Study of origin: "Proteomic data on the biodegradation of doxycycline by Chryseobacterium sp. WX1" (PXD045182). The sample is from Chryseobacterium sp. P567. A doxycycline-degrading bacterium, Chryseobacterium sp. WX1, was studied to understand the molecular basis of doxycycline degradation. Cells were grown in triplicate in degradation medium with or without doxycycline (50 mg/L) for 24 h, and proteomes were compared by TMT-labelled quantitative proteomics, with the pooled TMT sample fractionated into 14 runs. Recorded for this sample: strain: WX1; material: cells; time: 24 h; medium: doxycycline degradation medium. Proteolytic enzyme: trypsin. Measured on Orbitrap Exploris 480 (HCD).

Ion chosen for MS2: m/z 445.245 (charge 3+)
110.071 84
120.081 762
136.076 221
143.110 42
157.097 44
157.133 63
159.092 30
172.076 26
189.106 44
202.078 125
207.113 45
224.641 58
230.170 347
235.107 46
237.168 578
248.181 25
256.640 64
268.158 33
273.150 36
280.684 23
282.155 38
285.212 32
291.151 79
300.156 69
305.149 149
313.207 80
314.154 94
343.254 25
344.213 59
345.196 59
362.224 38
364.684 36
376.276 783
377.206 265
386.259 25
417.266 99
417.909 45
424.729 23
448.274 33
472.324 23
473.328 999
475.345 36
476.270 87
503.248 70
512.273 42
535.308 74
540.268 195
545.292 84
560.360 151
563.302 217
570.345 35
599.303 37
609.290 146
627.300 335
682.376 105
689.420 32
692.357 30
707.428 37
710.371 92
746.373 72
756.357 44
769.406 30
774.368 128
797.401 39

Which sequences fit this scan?
[TMT6plex]-M[Oxidation]YSFSPK[TMT6plex]
Assignment confidence: almost certain
Other candidates: none

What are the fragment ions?
  120.081 Imm-F
  136.076 Imm-Y
  207.113 SF-CO internal
  230.170 tag ion
  235.107 SF internal
  237.168 y2++
  280.684 y3++
  376.276 y1
  377.206 b1
  473.328 y2
  476.270 b2-CH4SO
  512.273 a2
  540.268 b2
  560.360 y3
  563.302 b3-CH4SO
  599.303 a3
  609.290 b3-H2O
  627.300 b3
  689.420 y4-H2O
  707.428 y4
  710.371 b4-CH4SO
  746.373 a4
  756.357 b4-H2O
  774.368 b4
  797.401 b5-CH4SO

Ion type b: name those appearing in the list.
b1, b2, b3 and b4.